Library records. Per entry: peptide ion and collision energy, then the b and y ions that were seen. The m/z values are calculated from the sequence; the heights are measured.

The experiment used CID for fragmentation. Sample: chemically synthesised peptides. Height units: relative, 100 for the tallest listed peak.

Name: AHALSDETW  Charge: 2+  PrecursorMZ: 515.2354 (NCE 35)
[205.097, 42%] y1
[209.103, 2%] b2
[280.140, 2%] b3
[306.145, 22%] y2
[393.224, 6%] b4
[413.190, 5%] b8(2+)
[435.187, 2%] y3
[480.257, 4%] b5
[550.214, 2%] y4
[595.283, 4%] b6
[637.246, 4%] y5
[724.326, 26%] b7
[821.368, 1%] y7
[825.374, 100%] b8

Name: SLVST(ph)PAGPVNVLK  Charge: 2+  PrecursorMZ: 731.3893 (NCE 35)
[260.197, 12%] y2
[300.192, 28%] b3
[359.265, 8%] y3
[387.224, 5%] b4
[399.248, 2%] y8(2+)
[447.774, 7%] y9(2+)
[473.308, 20%] y4
[538.281, 5%] y10(2+)
[568.238, 7%] b5
[572.377, 6%] y5
[581.797, 19%] y11(2+)
[631.331, 57%] y12(2+)
[665.291, 9%] b6
[669.429, 29%] y6
[687.873, 26%] y13(2+)
[726.451, 2%] y7
[793.349, 3%] b8
[797.488, 1%] y8
[890.402, 4%] b9
[894.541, 100%] y9
[989.470, 9%] b10
[1075.555, 11%] y10
[1103.513, 7%] b11
[1162.587, 40%] y11
[1202.582, 9%] b12
[1261.655, 3%] y12
[1315.666, 10%] b13

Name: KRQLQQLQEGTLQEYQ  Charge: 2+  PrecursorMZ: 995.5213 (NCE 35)
[285.203, 2%] b2
[310.140, 4%] y2
[413.262, 9%] b3
[439.182, 5%] y3
[512.307, 8%] b8(2+)
[526.346, 4%] b4
[567.241, 5%] y4
[576.828, 4%] b9(2+)
[654.405, 13%] b5
[655.862, 9%] b11(2+)
[680.325, 3%] y5
[712.404, 4%] b12(2+)
[776.434, 8%] b13(2+)
[781.373, 3%] y6
[782.463, 13%] b6
[838.394, 10%] y7
[840.955, 41%] b14(2+)
[895.547, 21%] b7
[922.487, 100%] b15(2+)
[931.474, 53%] y15(2+)
[967.437, 19%] y8
[1023.606, 20%] b8
[1095.495, 7%] y9
[1152.648, 26%] b9
[1208.579, 4%] y10
[1209.670, 7%] b10
[1310.718, 8%] b11
[1336.638, 4%] y11
[1423.802, 16%] b12
[1464.697, 1%] y12
[1551.860, 5%] b13
[1577.781, 2%] y13
[1680.903, 4%] b14

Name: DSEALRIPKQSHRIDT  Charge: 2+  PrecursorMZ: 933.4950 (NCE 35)
[672.331, 4%] b6
[681.860, 1%] b12(2+)
[728.369, 1%] y6
[759.910, 5%] b13(2+)
[767.944, 7%] y13(2+)
[785.415, 2%] b7
[816.452, 28%] b14(2+)
[832.466, 1%] y14(2+)
[856.427, 2%] y7
[873.966, 100%] b15(2+)
[875.982, 33%] y15(2+)
[1081.575, 6%] y9
[1194.659, 3%] y10

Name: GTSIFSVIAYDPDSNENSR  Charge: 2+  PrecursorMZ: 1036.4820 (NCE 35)
[505.237, 1%] y4
[619.279, 3%] y5
[692.361, 5%] b7
[706.311, 12%] y6
[740.339, 2%] y13(2+)
[783.855, 1%] y14(2+)
[805.445, 5%] b8
[821.338, 7%] y7
[857.389, 4%] y15(2+)
[876.483, 11%] b9
[913.931, 2%] y16(2+)
[918.391, 100%] y8
[1007.971, 3%] y18(2+)
[1039.546, 1%] b10
[1154.573, 24%] b11
[1196.481, 46%] y10
[1251.626, 2%] b12
[1267.519, 41%] y11
[1366.652, 7%] b13
[1380.603, 28%] y12
[1479.671, 4%] y13
[1566.703, 5%] y14
[1567.728, 4%] b15
[1696.770, 2%] b16
[1713.771, 2%] y15
[1897.845, 3%] b18

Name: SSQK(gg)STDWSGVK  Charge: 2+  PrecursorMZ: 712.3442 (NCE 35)
[246.181, 2%] y2
[303.130, 8%] b3
[390.235, 11%] y4
[396.698, 2%] y7(2+)
[424.691, 2%] b7(2+)
[440.214, 3%] y8(2+)
[517.731, 2%] b8(2+)
[545.268, 27%] b4
[561.247, 11%] b9(2+)
[576.314, 46%] y5
[589.757, 9%] b10(2+)
[625.312, 23%] y10(2+)
[632.300, 12%] b5
[639.291, 7%] b11(2+)
[668.828, 18%] y11(2+)
[691.341, 21%] y6
[733.348, 6%] b6
[792.389, 33%] y7
[848.374, 18%] b7
[879.421, 100%] y8
[1034.454, 7%] b8
[1121.486, 36%] b9
[1178.507, 1%] b10
[1249.617, 2%] y10
[1277.576, 22%] b11

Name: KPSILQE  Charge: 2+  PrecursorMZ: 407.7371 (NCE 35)
[148.060, 36%] y1
[213.639, 2%] b4(2+)
[226.155, 13%] b2
[270.181, 4%] b5(2+)
[276.119, 19%] y2
[313.187, 4%] b3
[334.211, 21%] b6(2+)
[389.203, 29%] y3
[426.271, 32%] b4
[502.287, 3%] y4
[539.355, 71%] b5
[589.319, 5%] y5
[667.414, 100%] b6
[686.372, 3%] y6

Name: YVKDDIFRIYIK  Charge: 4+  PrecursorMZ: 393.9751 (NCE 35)
[130.602, 2%] y2(2+)
[147.113, 4%] y1
[260.197, 2%] y2
[263.139, 4%] b2
[280.509, 2%] y6(3+)
[311.148, 8%] b5(2+)
[318.204, 2%] y7(3+)
[346.726, 3%] y5(2+)
[367.690, 2%] b6(2+)
[384.213, 4%] b9(3+)
[420.261, 63%] y6(2+)
[437.587, 38%] y10(3+)
[438.568, 7%] b10(3+)
[441.224, 2%] b7(2+)
[470.610, 100%] y11(3+)
[476.262, 2%] b11(3+)
[476.803, 16%] y7(2+)
[506.261, 1%] b4
[519.274, 4%] b8(2+)
[534.316, 4%] y8(2+)
[575.816, 4%] b9(2+)
[591.830, 7%] y9(2+)
[621.288, 6%] b5
[657.348, 4%] b10(2+)

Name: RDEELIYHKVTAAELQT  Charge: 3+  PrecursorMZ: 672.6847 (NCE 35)
[248.124, 2%] y2
[528.759, 4%] b8(2+)
[530.221, 2%] b4
[592.807, 8%] b9(2+)
[632.325, 2%] y6
[642.341, 8%] b10(2+)
[643.305, 6%] b5
[692.865, 6%] b11(2+)
[728.383, 8%] b12(2+)
[756.389, 8%] b6
[763.902, 22%] b13(2+)
[828.423, 51%] b14(2+)
[884.965, 100%] b15(2+)
[919.452, 4%] b7
[948.994, 20%] b16(2+)